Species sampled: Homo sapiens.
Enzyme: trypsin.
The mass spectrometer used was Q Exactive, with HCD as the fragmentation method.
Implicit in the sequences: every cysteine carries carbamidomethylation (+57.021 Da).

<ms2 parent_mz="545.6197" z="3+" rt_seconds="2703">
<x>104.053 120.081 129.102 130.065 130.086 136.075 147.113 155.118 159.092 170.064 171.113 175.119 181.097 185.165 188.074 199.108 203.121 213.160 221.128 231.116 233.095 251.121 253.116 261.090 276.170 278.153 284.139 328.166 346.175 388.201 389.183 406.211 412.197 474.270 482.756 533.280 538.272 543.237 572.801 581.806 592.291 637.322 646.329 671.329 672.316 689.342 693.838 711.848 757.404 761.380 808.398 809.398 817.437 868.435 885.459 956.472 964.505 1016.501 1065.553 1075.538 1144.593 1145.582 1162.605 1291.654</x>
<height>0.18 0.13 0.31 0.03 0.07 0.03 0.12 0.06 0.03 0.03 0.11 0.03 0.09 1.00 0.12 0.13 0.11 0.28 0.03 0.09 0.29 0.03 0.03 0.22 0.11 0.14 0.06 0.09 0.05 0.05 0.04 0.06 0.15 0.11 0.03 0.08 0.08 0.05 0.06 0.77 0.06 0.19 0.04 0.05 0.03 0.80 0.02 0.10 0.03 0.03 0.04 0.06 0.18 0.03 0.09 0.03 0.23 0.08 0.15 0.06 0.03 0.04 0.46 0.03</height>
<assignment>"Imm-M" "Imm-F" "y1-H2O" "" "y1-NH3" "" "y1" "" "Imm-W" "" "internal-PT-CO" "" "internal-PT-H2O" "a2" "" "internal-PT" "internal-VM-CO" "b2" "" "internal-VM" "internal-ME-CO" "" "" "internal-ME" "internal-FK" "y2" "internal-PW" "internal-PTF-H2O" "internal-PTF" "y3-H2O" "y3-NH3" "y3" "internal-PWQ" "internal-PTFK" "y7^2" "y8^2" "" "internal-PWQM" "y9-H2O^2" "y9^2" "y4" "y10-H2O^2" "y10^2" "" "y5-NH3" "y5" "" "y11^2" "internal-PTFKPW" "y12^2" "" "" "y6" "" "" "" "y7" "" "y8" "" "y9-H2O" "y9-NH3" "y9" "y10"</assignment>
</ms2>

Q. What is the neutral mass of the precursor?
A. 1633.837 Da, i.e. (m/z − 1.00728) × 3.

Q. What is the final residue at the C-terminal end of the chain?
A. K = lysine.

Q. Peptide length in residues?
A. A total of 13 residues.

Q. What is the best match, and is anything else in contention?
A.
* LVMEPTFKPWQMK: high

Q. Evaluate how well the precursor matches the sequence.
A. Calculation gives m/z 545.6193, hence an error of +0.8 ppm.